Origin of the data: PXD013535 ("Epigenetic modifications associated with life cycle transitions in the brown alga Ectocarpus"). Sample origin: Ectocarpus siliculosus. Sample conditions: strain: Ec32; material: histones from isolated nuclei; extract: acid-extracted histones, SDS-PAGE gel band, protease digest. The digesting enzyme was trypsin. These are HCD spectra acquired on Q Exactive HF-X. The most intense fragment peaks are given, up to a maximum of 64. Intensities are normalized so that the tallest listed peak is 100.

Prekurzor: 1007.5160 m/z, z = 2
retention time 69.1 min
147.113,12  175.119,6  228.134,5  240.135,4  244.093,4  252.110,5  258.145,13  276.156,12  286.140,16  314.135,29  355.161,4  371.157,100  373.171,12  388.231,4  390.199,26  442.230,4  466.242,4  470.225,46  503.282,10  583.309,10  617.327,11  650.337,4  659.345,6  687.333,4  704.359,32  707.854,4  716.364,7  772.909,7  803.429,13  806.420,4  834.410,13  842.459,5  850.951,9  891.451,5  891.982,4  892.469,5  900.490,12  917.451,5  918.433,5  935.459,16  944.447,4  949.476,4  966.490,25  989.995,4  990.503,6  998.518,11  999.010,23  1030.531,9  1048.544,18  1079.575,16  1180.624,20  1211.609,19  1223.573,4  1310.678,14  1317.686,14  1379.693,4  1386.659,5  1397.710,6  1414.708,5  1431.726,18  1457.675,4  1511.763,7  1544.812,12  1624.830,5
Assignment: (ac)-GDVGVINHTIYVSNLNEK (confidence 0.99)
Modifications: acetylation on the N-terminus; Monoisotopic mass: 2013.0167 Da; Error: +0.4 ppm; Explained intensity: 92%; Cleavages seen: 16 of 17; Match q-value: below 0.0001; Taxon: Ectocarpus siliculosus; Neutral mass: 2013.017 Da
Peak labels: y1 = 147.113; y2 = 276.156; y3 = 390.199; y4 = 503.282; y5 = 617.327; y6 = 704.359; y7 = 803.429; y8 = 966.490; y9 = 1079.575; y10 = 1180.624; y11 = 1317.686; y11(2+) = 659.345; y12 = 1431.726; y12(2+) = 716.364; y13 = 1544.812; y13(2+) = 772.909; y15(2+) = 850.951; y16(2+) = 900.490; b3 = 314.135; b4 = 371.157; b5 = 470.225; b6 = 583.309; b8 = 834.410; b9 = 935.459; b10 = 1048.544; b11 = 1211.609; b12 = 1310.678; b13 = 1397.710; b14 = 1511.763; b15 = 1624.830; y2-H2O = 258.145; y3-NH3 = 373.171; y6-NH3 = 687.333; y11-H2O(2+) = 650.337; y12-NH3 = 1414.708; y12-NH3(2+) = 707.854; y16-NH3(2+) = 891.982; b9-H2O = 917.451; b9-NH3 = 918.433; b10-H2O = 1030.531; b13-H2O = 1379.693; a3 = 286.140; a5 = 442.230; a8 = 806.420; p-H2O(2+) = 998.518; p-NH3(2+) = 999.010; int IN = 228.134; int NE = 244.093; int NH = 252.110; int INHT = 466.242